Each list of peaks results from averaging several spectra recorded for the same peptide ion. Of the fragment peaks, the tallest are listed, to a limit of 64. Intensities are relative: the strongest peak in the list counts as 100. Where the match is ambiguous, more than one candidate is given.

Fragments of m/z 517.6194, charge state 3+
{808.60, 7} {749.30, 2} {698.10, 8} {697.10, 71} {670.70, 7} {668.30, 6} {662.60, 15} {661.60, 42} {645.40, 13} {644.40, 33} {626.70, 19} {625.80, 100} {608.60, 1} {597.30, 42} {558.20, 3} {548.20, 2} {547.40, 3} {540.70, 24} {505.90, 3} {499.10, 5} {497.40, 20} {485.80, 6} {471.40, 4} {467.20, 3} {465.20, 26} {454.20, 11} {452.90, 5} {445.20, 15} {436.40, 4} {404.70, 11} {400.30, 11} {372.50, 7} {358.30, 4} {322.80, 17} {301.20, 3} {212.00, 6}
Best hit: ASAAGLSIHVPFAPGR (high, 99%)
Chemical formula: C70H111N21O19 | Calculated mass: 1549.8365 Da | Cleavages seen: 10 of 15 | Protein's organism: Escherichia coli
Fragment assignments:
625.80 y12^2+
697.10 y14^2+
661.60 y13^2+
597.30 y11^2+
644.40 y6
465.20 y14^3+
540.70 y10^2+
497.40 y9^2+
322.80 y6^2+
445.20 b10-18^2+
645.40 y6 M+1
404.70 b9^2+
400.30 y4
372.50 y7^2+
808.60 b9
471.40 b6
358.30 b5
301.20 b4
558.20 b7
547.40 y5

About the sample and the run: This one is from Escherichia coli. The method of fragmentation was CID. Fragments were measured at unit resolution, so match them within 0.5 m/z.